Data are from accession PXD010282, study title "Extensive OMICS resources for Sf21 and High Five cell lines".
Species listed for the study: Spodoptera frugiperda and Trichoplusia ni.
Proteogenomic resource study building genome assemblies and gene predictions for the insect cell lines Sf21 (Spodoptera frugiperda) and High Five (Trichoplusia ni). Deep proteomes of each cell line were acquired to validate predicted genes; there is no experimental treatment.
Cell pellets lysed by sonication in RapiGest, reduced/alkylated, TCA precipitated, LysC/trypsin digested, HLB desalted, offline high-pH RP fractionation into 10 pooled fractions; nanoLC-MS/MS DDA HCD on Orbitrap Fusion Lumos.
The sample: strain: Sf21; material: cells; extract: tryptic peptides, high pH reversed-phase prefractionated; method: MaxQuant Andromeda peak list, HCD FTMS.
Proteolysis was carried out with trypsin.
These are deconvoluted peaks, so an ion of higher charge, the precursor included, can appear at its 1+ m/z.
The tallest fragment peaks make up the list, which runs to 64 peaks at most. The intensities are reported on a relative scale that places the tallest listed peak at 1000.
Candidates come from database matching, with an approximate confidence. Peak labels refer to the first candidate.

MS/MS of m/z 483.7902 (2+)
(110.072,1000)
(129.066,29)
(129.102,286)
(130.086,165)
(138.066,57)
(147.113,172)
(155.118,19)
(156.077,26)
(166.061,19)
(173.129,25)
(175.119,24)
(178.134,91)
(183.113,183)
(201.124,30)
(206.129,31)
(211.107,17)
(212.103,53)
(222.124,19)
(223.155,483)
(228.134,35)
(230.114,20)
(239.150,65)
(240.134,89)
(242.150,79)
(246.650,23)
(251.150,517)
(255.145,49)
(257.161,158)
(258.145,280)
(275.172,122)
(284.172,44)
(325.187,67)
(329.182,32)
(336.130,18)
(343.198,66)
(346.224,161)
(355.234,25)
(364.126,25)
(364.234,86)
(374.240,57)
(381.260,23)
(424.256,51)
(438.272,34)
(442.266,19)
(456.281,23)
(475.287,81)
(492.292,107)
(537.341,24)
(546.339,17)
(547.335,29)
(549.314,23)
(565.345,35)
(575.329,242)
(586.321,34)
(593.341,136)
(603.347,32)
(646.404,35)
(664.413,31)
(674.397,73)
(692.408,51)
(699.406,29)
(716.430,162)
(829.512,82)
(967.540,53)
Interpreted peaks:
* 147.113 = y1 +K
* 275.172 = y2 +Q
* 374.240 = y3 +V
* 475.287 = y4 +T
* 603.347 = y5 +Q
* 716.430 = y6 +L
* 829.512 = y7 +L
* 251.150 = b2 +HL
* 364.234 = b3 +L
* 492.292 = b4 +Q
* 246.650 = b4 2+
* 593.341 = b5 +T
* 692.408 = b6 +V
* 129.102 = y1-H2O
* 130.086 = y1-NH3
* 257.161 = y2-H2O
* 258.145 = y2-NH3
* 586.321 = y5-NH3
* 699.406 = y6-NH3
* 346.224 = b3-H2O
* 575.329 = b5-H2O
* 674.397 = b6-H2O
* 223.155 = a2
* 565.345 = a5
* 664.413 = a6
* 173.129 = internal-TV-CO
* 183.113 = internal-TV-H2O
* 201.124 = internal-TV
* 212.103 = internal-QT-H2O
* 228.134 = internal-VQ
* 230.114 = internal-QT
* 242.150 = internal-LQ
* 325.187 = internal-LQT-H2O
* 329.182 = internal-QTV
* 343.198 = internal-LQT
* 355.234 = internal-LLQ
* 442.266 = internal-LQTV
* 456.281 = internal-LLQT
* 110.072 = imm(H)
Top hit: HLLQTVQK
ID confidence: near certain
Alternatives: none
Mods: none | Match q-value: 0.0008 | Order not shown by the fragments: none